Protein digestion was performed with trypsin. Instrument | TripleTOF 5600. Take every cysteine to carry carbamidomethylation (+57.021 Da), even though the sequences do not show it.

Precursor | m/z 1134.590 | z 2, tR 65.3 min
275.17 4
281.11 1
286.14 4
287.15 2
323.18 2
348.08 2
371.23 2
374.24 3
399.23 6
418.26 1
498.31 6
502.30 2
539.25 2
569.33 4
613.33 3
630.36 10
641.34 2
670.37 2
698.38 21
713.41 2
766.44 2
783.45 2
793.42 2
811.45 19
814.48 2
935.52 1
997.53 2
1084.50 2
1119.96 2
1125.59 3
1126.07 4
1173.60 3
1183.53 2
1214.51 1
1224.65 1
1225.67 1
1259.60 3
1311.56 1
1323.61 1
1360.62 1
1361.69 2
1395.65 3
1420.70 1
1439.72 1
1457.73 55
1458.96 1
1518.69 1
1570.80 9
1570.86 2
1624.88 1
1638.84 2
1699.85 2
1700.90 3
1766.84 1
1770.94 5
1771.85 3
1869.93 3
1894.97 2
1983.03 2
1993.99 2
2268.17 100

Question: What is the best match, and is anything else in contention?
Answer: DAVIVAELPTSQDDAIQQVQK
Posterior probability: 0.99

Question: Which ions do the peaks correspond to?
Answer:
- y2, 275.17
- b3, 286.14
- y3, 374.24
- b4, 399.23
- y4, 502.30
- b6, 569.33
- y5-NH3, 613.33
- y5, 630.36
- b7, 698.38
- b8, 811.45
- y7, 814.48
- prec-H2O++, 1125.59
- prec-NH3++, 1126.07
- b12, 1224.65
- y11, 1259.60
- y13-H2O, 1439.72
- y13, 1457.73
- y14, 1570.80
- b16, 1638.84
- y15, 1699.85
- y17, 1869.93
- b18, 1894.97
- y18, 1983.03
- b19, 1993.99
- prec, 2268.17

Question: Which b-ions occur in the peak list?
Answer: b3, b4, b6, b7, b8, b12, b16, b18 and b19.

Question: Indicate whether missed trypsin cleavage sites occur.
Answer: Count: 0.

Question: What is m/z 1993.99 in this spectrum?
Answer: m/z 1993.99 is assigned as b19, that is, the first 19 residues (DAVIVAELPTSQDDAIQQV), charge 1+.

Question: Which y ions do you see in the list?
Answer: y2, y3, y4, y5, y7, y11, y13, y14, y15, y17 and y18.